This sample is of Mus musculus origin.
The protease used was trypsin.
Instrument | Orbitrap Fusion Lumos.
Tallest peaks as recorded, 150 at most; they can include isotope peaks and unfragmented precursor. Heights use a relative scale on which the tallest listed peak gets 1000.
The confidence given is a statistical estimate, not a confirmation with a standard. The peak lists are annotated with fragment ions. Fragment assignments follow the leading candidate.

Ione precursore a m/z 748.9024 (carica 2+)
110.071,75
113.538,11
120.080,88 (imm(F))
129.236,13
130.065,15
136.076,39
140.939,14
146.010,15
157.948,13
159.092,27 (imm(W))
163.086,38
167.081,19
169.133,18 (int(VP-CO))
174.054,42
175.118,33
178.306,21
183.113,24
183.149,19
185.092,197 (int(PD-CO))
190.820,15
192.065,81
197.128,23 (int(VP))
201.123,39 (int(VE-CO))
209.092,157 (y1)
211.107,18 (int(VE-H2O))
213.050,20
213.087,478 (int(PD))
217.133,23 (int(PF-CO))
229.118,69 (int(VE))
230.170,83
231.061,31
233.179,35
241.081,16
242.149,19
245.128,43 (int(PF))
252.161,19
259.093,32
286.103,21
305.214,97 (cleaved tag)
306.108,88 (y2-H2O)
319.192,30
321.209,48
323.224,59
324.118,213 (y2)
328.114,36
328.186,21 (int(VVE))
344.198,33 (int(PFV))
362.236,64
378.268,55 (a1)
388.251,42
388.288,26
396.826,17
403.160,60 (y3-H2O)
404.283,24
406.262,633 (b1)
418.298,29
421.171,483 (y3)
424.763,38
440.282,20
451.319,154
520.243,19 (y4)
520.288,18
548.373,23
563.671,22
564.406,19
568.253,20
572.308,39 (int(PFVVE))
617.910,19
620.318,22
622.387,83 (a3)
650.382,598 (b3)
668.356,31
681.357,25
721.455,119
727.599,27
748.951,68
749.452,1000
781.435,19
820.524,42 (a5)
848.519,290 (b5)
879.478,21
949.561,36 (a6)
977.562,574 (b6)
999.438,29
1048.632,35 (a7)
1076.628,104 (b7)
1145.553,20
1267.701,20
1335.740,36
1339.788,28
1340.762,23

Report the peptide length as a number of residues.
It has 10 residues.

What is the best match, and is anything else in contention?
1. (+304.21)-TPFVVEVPDW(+3.99) (prob. 90%)

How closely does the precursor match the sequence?
That is an error of +1.3 ppm, since the calculated m/z is 748.9014.

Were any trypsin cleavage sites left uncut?
The peptide contains none.

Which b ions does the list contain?
b1, b3, b5, b6 and b7.